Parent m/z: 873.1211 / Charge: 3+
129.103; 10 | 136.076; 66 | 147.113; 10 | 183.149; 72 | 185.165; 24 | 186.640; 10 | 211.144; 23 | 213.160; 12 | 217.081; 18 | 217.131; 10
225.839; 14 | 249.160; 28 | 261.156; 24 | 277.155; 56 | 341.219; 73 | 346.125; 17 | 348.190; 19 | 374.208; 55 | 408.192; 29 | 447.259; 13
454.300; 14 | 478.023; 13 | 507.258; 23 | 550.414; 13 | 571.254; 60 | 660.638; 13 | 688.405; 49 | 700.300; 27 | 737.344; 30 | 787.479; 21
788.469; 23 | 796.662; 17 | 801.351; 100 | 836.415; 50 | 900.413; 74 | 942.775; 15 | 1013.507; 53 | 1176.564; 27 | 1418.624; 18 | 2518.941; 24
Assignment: LVQLYAVVSEEPIYIVTEYM[Oxidation]NK, probability 0.99
Calculated mass: 2616.3397 Da; Matched intensity: 86%; Protein's organism: Homo sapiens; Order taken from the database: L1-V2, Y5-A6, V8-I13
Marked peaks: 147.113 [y1] | 261.156 [y2] | 408.192 [y3] | 571.254 [y4] | 700.300 [y5] | 801.351 [y6] | 900.413 [y7] | 1013.507 [y8] | 507.258 [y8^2] | 1176.564 [y9] | 213.160 [b2] | 341.219 [b3] | 454.300 [b4] | 688.405 [b6] | 787.479 [b7] | 129.103 [y1-H2O] | 737.344 [y6-CH4SO] | 836.415 [y7-CH4SO] | 185.165 [a2] | 183.149 [int(PI-CO)] | 211.144 [int(PI)] | 217.081 [int(SE)] | 249.160 [int(LY-CO)] | 277.155 [int(LY)] | 346.125 [int(SEE)] | 348.190 [int(LYA)] | 374.208 [int(PIY)] | 447.259 [int(LYAV)] | 136.076 [imm Y]

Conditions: The origin of the sample is Homo sapiens. Proteins were digested with trypsin. The experiment used HCD for fragmentation.